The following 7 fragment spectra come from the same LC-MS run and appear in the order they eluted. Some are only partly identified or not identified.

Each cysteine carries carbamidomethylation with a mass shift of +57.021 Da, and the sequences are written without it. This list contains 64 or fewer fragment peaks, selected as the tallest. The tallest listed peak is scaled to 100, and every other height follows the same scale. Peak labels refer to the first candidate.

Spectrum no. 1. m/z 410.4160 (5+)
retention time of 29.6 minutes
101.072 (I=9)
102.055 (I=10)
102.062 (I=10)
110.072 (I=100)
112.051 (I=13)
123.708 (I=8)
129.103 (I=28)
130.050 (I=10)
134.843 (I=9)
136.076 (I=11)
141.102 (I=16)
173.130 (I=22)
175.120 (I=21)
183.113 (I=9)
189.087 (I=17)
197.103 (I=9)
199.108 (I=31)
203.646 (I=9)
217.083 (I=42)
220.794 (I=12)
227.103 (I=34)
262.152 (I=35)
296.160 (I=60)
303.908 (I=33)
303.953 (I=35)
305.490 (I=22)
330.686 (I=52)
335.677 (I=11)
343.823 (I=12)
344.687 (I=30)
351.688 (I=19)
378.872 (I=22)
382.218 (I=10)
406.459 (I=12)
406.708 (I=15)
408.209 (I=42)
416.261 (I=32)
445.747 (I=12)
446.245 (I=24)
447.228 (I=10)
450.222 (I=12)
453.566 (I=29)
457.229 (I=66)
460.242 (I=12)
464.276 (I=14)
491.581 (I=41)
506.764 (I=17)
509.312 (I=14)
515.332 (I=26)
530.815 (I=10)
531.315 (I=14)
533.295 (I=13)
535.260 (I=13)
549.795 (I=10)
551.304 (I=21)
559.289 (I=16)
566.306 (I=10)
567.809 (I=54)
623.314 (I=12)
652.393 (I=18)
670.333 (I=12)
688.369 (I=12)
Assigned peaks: [(101.07, "Q immonium"), (102.06, "E immonium"), (110.07, "H immonium"), (175.12, "y1"), (197.10, "b2-17"), (305.49, "b8^3+"), (335.68, "b6-18^2+"), (344.69, "b6^2+"), (378.87, "y9^3+"), (382.22, "y6-17^2+"), (416.26, "y3"), (446.25, "y7-17^2+"), (464.28, "b4"), (515.33, "y4"), (533.30, "b5-18"), (551.30, "b5"), (559.29, "y9-17^2+"), (567.81, "y9^2+"), (623.31, "y10-18^2+"), (652.39, "y5"), (688.37, "b6")]
Peptide call: GRHLSHPEPEQQHVIQR
Assignment confidence: 99%

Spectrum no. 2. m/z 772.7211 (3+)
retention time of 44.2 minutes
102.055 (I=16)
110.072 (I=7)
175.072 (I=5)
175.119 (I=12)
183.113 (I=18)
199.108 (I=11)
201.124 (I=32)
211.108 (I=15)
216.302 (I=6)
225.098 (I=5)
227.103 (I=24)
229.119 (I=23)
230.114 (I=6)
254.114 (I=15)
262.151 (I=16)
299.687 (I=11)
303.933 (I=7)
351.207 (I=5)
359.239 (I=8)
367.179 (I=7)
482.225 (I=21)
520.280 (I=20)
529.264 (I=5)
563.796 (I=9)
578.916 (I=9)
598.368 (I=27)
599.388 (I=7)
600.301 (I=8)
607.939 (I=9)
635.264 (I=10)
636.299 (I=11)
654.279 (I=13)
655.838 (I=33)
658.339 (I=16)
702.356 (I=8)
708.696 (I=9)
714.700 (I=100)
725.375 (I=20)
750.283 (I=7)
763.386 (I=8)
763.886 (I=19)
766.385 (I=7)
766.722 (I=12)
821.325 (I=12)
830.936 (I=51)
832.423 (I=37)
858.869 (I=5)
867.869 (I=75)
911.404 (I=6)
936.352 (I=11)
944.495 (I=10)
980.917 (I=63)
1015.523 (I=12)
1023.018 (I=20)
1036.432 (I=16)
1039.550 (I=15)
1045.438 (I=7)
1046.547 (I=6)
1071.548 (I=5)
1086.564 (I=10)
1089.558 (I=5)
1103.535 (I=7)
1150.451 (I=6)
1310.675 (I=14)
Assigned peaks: [(102.06, "E immonium"), (175.07, "b2"), (175.12, "y1"), (254.11, "b3-18"), (299.69, "y5^2+"), (482.23, "internal-PPATD"), (520.28, "y9^2+"), (563.80, "y10^2+"), (598.37, "y5"), (636.30, "internal-PSQEPP"), (655.84, "y12^2+"), (714.70, "y21^3+"), (766.72, "precursor-18^3+"), (830.94, "y16^2+"), (1023.02, "y20^2+"), (1039.55, "y9"), (1071.55, "y21^2+"), (1103.54, "b12"), (1310.68, "y12")]
Peptide call: SSPPATDPGPVPSSPSQEPPTKR
Assignment confidence: 90%
Probably co-isolated: EVEPEPTEEKDVDADEEDSR (3+), giving b2 229.12, y2 262.15, y5 635.26, y7 821.33, b8 911.40, y8 936.35, y10 1150.45

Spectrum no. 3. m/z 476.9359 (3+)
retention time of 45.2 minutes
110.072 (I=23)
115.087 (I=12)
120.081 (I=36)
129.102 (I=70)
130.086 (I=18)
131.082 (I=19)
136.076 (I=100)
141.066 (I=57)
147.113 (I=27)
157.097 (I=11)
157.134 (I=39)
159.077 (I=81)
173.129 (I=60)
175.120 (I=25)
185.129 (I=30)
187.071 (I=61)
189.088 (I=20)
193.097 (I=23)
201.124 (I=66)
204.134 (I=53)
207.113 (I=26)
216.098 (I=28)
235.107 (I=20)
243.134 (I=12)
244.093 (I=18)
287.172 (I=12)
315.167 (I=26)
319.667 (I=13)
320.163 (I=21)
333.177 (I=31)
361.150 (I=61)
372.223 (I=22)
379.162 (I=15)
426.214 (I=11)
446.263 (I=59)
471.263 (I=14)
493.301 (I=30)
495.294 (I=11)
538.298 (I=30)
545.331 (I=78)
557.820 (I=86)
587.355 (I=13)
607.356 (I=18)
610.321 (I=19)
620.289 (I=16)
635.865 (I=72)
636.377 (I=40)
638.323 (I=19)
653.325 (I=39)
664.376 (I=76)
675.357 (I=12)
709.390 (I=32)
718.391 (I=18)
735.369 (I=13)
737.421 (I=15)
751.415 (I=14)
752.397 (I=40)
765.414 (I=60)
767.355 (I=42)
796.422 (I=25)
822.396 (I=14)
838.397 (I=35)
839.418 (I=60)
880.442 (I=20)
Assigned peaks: [(131.08, "a2"), (141.07, "b2-18"), (159.08, "b2"), (175.12, "y1"), (216.10, "b3"), (287.17, "a4"), (315.17, "b4"), (471.26, "precursor-17^3+"), (493.30, "y8^2+"), (557.82, "y9^2+"), (607.36, "y10^2+"), (635.87, "y11^2+"), (664.38, "y12^2+"), (839.42, "b9-17")]
Peptide call: TGGVEAVKNELRR
Assignment confidence: 99%
Probably co-isolated: ADGYVLEGK (2+), giving y1 147.11, b2 187.07, y2 204.13, b3 244.09, y3 333.18, y4 446.26, y5 545.33, y7 765.41, y8 880.44

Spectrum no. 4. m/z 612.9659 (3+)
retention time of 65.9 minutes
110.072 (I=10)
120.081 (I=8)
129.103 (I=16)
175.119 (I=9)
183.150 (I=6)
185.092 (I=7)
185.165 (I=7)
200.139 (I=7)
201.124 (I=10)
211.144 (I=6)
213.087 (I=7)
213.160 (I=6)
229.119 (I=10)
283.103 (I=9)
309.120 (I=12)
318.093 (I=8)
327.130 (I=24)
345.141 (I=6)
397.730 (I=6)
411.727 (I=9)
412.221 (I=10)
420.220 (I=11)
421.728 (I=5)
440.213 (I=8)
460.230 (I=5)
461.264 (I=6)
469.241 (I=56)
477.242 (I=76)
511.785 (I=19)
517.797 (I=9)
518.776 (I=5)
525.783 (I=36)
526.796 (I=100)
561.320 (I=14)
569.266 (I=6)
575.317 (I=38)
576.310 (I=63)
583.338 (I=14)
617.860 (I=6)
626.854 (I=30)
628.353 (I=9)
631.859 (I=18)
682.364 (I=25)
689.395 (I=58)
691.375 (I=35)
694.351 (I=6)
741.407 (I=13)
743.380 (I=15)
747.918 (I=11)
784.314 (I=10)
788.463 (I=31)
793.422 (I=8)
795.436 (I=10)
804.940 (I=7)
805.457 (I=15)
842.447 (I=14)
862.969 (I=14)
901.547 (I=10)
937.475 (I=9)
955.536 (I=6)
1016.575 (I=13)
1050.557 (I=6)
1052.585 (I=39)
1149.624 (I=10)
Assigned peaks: [(110.07, "H immonium"), (120.08, "F immonium"), (129.10, "y1-18"), (518.78, "b9-17^2+"), (694.35, "b6"), (784.31, "y7"), (793.42, "b7")]
Peptide call: SEVLHQVFISTCDSSK
Assignment confidence: 60%
Other contenders: TTTFLQTSSSTFGGGSTR at M+1, 10%
More than one peptide fits the precursor and some of the fragments.
Probably co-isolated: ETNLESLPLVDTHSKR (3+), giving y1 175.12, b3 345.14, y5 628.35, y6 743.38, y7 842.45, y8 955.54, y9 1052.59

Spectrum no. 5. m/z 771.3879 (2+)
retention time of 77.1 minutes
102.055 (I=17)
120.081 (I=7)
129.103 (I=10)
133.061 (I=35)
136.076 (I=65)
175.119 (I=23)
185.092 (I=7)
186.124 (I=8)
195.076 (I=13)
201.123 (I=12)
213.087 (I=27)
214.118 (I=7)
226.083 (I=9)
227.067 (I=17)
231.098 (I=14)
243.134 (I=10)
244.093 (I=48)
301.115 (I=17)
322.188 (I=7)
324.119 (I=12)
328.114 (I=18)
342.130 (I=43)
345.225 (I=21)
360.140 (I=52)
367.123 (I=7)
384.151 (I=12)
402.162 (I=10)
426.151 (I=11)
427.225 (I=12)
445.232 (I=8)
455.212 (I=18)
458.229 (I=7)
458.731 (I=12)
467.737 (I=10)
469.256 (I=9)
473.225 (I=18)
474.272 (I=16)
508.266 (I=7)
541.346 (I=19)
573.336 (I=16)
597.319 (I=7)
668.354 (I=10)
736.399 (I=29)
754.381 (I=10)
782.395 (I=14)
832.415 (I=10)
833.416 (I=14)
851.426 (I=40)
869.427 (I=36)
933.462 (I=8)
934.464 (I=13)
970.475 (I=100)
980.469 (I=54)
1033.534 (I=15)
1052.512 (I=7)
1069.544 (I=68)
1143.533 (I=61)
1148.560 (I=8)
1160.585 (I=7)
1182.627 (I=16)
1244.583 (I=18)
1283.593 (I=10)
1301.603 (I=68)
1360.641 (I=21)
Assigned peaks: [(102.06, "a1"), (120.08, "F immonium"), (175.12, "y1"), (213.09, "b2-18"), (231.10, "b2"), (322.19, "y2"), (342.13, "b3-18"), (360.14, "b3"), (445.23, "a4"), (455.21, "b4-18"), (469.26, "y3"), (473.23, "b4"), (597.32, "y4"), (668.35, "y5"), (782.40, "y6"), (869.43, "y7"), (970.48, "y8"), (1052.51, "y9-17"), (1069.54, "y9"), (1182.63, "y10")]
Peptide call: ETEIVTSNAQFFR
Assignment confidence: 99%

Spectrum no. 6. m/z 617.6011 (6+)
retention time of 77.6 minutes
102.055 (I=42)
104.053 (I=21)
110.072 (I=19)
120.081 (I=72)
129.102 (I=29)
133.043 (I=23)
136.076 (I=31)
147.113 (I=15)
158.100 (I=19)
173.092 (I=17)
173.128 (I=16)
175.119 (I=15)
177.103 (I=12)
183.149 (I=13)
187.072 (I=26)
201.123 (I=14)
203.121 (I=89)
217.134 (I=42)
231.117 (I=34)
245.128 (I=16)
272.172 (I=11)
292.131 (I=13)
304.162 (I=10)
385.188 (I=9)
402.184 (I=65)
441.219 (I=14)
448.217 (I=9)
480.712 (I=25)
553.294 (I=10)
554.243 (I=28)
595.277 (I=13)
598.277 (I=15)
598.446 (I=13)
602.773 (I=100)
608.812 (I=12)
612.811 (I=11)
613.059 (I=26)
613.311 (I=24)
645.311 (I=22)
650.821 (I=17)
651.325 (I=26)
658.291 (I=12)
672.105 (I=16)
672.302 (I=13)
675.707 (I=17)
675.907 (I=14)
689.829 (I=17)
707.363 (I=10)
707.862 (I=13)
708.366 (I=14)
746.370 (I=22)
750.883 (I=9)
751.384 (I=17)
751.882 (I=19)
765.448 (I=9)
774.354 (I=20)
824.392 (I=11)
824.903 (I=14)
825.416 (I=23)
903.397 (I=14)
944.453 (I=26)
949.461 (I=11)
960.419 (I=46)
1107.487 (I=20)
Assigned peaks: [(102.06, "E immonium"), (104.05, "M immonium"), (110.07, "H immonium"), (120.08, "F immonium"), (133.04, "C(cam) immonium"), (173.09, "internal-TA"), (173.13, "internal-VT-28"), (175.12, "y1"), (187.07, "internal-GE"), (201.12, "internal-VT"), (203.12, "a2"), (217.13, "internal-PF-28"), (231.12, "b2"), (245.13, "internal-PF"), (304.16, "y2"), (385.19, "b4-18"), (402.18, "y10^3+"), (441.22, "y3"), (480.71, "y8^2+"), (554.24, "y9^2+"), (602.77, "y10^2+"), (645.31, "y5"), (658.29, "y11-18^2+"), (774.35, "y6"), (903.40, "y7"), (960.42, "y8"), (1107.49, "y9")]
Peptide call: MVTALGTHWHPEHFCCVSCGEPFGEEGFHER
Assignment confidence: 90%

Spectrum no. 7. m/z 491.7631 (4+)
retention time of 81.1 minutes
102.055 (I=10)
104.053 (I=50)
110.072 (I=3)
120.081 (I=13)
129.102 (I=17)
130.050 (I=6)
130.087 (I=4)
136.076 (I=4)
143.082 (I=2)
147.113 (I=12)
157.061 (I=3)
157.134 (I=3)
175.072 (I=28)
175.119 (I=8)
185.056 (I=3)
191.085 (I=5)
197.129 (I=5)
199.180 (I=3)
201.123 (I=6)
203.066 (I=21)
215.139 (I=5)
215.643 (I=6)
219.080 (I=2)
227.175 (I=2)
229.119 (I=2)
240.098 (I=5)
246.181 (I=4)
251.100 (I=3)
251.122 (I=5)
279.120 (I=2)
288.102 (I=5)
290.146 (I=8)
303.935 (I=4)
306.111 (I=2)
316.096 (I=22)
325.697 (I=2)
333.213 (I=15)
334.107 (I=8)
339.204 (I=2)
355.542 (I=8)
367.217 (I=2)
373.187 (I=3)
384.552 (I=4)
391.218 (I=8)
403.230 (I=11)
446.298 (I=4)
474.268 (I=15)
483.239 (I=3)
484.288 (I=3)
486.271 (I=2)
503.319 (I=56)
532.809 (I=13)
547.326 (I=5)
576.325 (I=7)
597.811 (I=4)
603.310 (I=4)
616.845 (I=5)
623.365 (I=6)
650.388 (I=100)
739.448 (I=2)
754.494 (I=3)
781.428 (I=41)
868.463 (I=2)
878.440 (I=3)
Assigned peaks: [(102.06, "E immonium"), (120.08, "F immonium"), (175.12, "y1"), (290.15, "y2"), (403.23, "y3"), (474.27, "y4"), (547.33, "b5"), (603.31, "y5"), (616.85, "b11^2+")]
Peptide call: KIASFLDKTLDEEALDR
Assignment confidence: 90%
Probably co-isolated: DSMFGISVK (2+), giving y1 147.11, b2 203.07, y2 246.18, y3 333.21, b3 334.11, y4 446.30, y5 503.32, y6 650.39, y7 781.43, y8 868.46

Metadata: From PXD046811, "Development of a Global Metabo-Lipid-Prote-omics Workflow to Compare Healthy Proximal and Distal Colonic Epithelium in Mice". The analysed material came from Mus musculus. Experimental condition: genotype: wild type; health: healthy. Digestion of the proteins employed trypsin. The fragmentation method was HCD, and the measurements were made on Q Exactive HF-X.